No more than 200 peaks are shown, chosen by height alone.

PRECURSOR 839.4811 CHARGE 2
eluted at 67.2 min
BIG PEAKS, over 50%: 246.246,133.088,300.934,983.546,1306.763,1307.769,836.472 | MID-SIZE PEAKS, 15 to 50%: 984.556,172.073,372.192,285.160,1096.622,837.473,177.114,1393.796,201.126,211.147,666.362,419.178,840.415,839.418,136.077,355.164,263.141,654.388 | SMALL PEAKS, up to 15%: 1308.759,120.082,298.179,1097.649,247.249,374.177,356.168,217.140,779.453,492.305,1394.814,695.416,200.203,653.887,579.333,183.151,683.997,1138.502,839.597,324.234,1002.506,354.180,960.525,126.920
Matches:
1. GNISPLLFGLSSGIFR (99%)
PTMs: none
Share of listed intensity explained: 56%
Fragment matches:
120.082: F immonium
172.073: b2
183.151: internal-PL-CO
201.126: internal-IS
211.147: internal-PL
285.160: b3
298.179: internal-ISP
324.234: internal-PLL
354.180: b4-H2O
355.164: b4-NH3
372.192: b4
492.305: y4
579.333: y5
653.887: y12^2+
654.388: y12^2+ M+1
666.362: y6
695.416: b7
779.453: y7
836.472: y8
837.473: y8 M+1
983.546: y9
984.556: y9 M+1
1096.622: y10
1306.763: y12
1307.769: y12 M+1
1393.796: y13

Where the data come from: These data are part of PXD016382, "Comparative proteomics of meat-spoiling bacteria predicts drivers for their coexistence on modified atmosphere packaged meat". Sample details: material: bacterial cells; medium: meat simulation medium; time: exponential growth phase. Cleavage enzyme: trypsin. Instrument = Q Exactive HF-X; fragmentation = HCD.